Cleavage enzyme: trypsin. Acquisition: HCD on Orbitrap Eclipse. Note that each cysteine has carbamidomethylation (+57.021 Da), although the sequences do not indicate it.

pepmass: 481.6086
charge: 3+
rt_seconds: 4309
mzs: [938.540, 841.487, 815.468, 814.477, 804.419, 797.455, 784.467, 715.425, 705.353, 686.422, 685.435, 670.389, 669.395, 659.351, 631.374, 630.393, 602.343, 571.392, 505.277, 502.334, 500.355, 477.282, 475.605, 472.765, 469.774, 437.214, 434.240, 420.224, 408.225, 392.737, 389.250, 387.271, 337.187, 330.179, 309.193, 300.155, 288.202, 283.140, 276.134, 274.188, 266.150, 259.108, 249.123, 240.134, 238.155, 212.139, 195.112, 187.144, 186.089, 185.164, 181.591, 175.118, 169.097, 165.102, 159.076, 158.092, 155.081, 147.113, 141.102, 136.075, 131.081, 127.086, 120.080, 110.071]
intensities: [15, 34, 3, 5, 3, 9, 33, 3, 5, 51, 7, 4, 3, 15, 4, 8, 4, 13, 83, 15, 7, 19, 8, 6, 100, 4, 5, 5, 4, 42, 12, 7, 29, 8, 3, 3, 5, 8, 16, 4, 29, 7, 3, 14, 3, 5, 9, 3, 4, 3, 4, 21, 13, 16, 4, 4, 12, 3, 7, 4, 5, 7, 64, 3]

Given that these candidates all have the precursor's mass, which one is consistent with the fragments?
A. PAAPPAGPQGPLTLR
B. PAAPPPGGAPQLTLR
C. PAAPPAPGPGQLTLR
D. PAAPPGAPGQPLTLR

C - PAAPPAPGPGQLTLR.

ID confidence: 99%
Assignments: 127.09 -> internal-PG-CO | 141.10 -> a2 | 155.08 -> internal-PG | 158.09 -> y1-NH3 | 169.10 -> b2 | 175.12 -> y1 | 186.09 -> internal-GQ | 195.11 -> internal-PP | 212.14 -> a3 | 240.13 -> b3 | 266.15 -> internal-APP | 283.14 -> internal-PGQ | 288.20 -> y2 | 309.19 -> a4 | 337.19 -> b4 | 389.25 -> y3 | 392.74 -> y7^2 | 420.22 -> internal-PPAPG | 434.24 -> b5 | 437.21 -> internal-PGPGQ | 469.77 -> y9^2 | 475.61 -> prec-H2O^3 | 477.28 -> a6 | 502.33 -> y4 | 505.28 -> b6 | 602.34 -> y12^2 | 630.39 -> y5 | 659.35 -> b8 | 670.39 -> y6-NH3 | 784.47 -> y7 | 841.49 -> y8 | 938.54 -> y9